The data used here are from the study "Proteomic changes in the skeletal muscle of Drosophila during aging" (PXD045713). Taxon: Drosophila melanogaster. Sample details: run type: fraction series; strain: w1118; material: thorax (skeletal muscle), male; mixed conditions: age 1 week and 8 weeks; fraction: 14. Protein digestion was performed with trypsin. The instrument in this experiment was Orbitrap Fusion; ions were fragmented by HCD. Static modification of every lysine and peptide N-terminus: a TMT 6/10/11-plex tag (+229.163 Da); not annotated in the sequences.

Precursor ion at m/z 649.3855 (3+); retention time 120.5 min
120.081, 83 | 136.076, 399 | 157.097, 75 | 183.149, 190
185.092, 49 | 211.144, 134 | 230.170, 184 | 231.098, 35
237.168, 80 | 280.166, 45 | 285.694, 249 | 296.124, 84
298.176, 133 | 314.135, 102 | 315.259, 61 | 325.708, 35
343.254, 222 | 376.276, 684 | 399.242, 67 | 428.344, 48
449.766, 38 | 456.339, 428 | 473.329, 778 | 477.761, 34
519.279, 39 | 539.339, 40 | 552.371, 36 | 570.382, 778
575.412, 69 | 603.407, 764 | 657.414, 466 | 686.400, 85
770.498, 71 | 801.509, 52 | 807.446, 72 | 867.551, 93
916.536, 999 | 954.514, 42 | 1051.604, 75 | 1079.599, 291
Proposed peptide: LIFPTDYPLSPPK (99%)
Modified residues: only the fixed ones | Precursor error: +0.8 ppm | Intensity explained: 94% | Bond coverage: 11 of 12 | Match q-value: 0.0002 | Protein match: Ubiquitin-conjugating enzyme E2 G2 (Ubc7, Q9N9Z5) | Residues: 58-70 | Protein's organism: Drosophila melanogaster | Precursor neutral mass: 1945.135 Da
Fragment annotation: y1 = 376.276, y2 = 473.329, y2++ = 237.168, y3 = 570.382, y3++ = 285.694, y4 = 657.414, y5 = 770.498, y6 = 867.551, b1 = 343.254, b2 = 456.339, b3 = 603.407, b5 = 801.509, b6 = 916.536, b7 = 1079.599, y3-H2O = 552.371, a1 = 315.259, a2 = 428.344, a3 = 575.412, a7 = 1051.604, SP-CO internal = 157.097, PL-CO internal = 183.149, SP internal = 185.092, PL internal = 211.144, PLS-H2O internal = 280.166, PTD-H2O internal = 296.124, PLS internal = 298.176, PTD internal = 314.135, Imm-F = 120.081, Imm-Y = 136.076, intact tag = 230.170